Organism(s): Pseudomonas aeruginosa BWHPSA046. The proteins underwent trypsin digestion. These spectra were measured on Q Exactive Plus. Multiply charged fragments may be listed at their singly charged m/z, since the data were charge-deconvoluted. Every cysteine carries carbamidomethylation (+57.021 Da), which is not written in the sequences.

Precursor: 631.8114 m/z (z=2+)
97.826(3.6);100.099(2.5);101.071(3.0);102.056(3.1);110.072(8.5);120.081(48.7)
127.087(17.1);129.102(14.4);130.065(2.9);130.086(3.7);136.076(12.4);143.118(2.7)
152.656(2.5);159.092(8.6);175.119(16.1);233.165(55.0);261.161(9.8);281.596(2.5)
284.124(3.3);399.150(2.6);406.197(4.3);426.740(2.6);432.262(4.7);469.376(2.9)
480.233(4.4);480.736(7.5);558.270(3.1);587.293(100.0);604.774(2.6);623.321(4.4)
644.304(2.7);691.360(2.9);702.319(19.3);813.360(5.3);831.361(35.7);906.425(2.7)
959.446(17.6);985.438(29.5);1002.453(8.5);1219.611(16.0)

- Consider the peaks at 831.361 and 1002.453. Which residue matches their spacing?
  The gap equals 171.092 and corresponds to lysine (K) with carbamylation, which has a residue mass of 171.101.

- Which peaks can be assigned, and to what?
  175.119 y1
587.293 y4
702.319 y5
831.361 y6
1002.453 y7
558.270 y8 2+
261.161 b2
432.262 b3
959.446 b7
480.233 b7 2+
813.360 y6-H2O
985.438 y7-NH3
233.165 a2
102.056 imm E
120.081 imm F
159.092 imm W

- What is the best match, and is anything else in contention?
  FLK(carb)EDPWER
How sure: good, 90%